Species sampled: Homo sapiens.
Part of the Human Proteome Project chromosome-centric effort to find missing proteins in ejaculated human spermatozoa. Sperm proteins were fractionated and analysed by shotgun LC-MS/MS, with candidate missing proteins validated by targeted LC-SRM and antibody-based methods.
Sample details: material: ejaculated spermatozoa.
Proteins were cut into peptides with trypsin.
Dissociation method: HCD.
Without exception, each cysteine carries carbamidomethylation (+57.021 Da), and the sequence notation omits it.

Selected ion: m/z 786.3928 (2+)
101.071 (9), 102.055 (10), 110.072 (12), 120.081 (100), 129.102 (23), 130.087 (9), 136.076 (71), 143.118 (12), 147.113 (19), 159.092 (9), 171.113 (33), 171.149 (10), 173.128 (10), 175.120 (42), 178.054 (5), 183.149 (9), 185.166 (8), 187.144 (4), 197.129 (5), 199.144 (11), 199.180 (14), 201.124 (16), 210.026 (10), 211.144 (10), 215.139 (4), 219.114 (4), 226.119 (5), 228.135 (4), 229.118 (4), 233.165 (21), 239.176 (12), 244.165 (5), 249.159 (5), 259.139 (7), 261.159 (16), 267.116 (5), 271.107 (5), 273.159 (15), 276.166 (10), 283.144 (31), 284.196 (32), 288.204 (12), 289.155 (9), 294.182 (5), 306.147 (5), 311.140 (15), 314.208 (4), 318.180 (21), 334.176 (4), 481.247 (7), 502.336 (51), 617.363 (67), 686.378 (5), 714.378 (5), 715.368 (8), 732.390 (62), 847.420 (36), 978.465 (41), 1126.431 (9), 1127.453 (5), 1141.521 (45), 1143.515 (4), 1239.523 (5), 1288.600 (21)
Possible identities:
* IGLFYMDN[Deamidated]DLITR	secure
Modified residues: deamidation on N8
Elemental formula: C71H110N16O22S
Precursor mass error: +0.6 ppm
Measured neutral mass: 1570.771 Da
Residues the ladder does not order: I1-G2
Fragment assignments: {"120.081": "immonium F", "136.076": "immonium Y", "143.118": "a2", "171.113": "b2", "175.120": "y1", "187.144": "int IT-CO", "197.129": "int IT-H2O", "201.124": "int DL-CO", "215.139": "int IT", "229.118": "int DL", "233.165": "int LF-CO", "259.139": "y2-NH3", "261.159": "int LF", "276.166": "y2", "283.144": "int FY-CO", "284.196": "b3", "311.140": "int FY", "318.180": "int GLF", "481.247": "int GLFY", "502.336": "y4", "617.363": "y5", "714.378": "y6-H2O", "715.368": "y6-NH3", "732.390": "y6", "847.420": "y7", "978.465": "y8", "1141.521": "y9", "1288.600": "y10"}